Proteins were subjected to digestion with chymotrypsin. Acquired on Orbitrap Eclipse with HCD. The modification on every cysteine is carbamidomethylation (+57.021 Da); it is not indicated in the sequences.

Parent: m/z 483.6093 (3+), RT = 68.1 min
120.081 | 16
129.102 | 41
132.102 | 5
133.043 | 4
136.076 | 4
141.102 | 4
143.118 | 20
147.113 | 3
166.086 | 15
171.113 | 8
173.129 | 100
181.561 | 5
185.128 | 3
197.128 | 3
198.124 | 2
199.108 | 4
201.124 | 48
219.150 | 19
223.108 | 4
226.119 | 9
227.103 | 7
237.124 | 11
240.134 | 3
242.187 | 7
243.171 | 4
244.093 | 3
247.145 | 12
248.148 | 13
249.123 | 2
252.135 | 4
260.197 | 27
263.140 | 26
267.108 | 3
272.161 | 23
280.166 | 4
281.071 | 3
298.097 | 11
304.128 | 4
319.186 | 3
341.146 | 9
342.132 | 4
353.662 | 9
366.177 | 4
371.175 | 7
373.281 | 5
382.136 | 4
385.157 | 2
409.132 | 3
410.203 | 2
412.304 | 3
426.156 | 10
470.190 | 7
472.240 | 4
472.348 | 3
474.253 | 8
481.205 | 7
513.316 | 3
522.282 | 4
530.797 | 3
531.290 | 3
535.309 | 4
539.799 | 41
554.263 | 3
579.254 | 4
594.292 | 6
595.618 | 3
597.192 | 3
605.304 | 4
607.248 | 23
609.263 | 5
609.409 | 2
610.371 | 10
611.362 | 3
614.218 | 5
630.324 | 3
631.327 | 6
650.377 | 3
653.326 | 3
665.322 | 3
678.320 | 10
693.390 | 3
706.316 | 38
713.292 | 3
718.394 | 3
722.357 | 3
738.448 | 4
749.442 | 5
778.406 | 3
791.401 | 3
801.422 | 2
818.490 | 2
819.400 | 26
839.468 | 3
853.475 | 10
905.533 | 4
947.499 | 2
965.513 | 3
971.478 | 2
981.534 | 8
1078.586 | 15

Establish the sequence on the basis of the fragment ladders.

The precursor ion (m/z 483.6093, charge 3+) has a neutral mass of 1447.806 Da.

Reading from the C-terminal end, the y series starts at water plus a proton (19.018):
y1 132.102: +113.084 = L/I
y2 260.197: +128.095 = K
y3 373.281: +113.084 = L/I
y4 472.348: +99.067 = V
y5 609.409: +137.061 = H
y6 738.448: +129.039 = E
y7 853.475: +115.027 = D
y8 981.534: +128.059 = Q
y9 1078.586: +97.052 = P
From the final y ion to the whole peptide (MH+): 370.23 = a gap (residues unknown)

b-ion series, N-terminus onward, starting at 1.007 (a proton):
b2 201.124: +200.117 = a gap (could be L/I + S, or T + V, in either order)
b3 272.161: +71.037 = A

Joining the ladders at b 272.161 and y 1078.586: 99.07 = V

So far the sequence reads <gap 200.117>AVPQDEHVLKL, with masses in place of the unread parts. Leu and Ile weigh the same, so both are written L.

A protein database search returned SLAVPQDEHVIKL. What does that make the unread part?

The gap of 200.117 is SL, calculated 200.116.
Its calculated mass is 1447.803 Da, and the precursor gives 1447.806.

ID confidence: 99%
Labelled peaks: {"132.10": "y1", "173.13": "a2", "201.12": "b2", "242.19": "y2-H2O", "243.17": "y2-NH3", "260.20": "y2", "272.16": "b3", "341.15": "PQD internal", "366.18": "EHV internal", "373.28": "y3", "382.14": "DEH internal", "470.19": "PQDE internal", "472.35": "y4", "481.21": "DEHV internal", "530.80": "y9-H2O^2", "531.29": "y9-NH3^2", "539.80": "y9^2", "607.25": "PQDEH internal", "609.41": "y5", "706.32": "PQDEHV internal", "738.45": "y6", "853.48": "y7", "981.53": "y8", "1078.59": "y9"}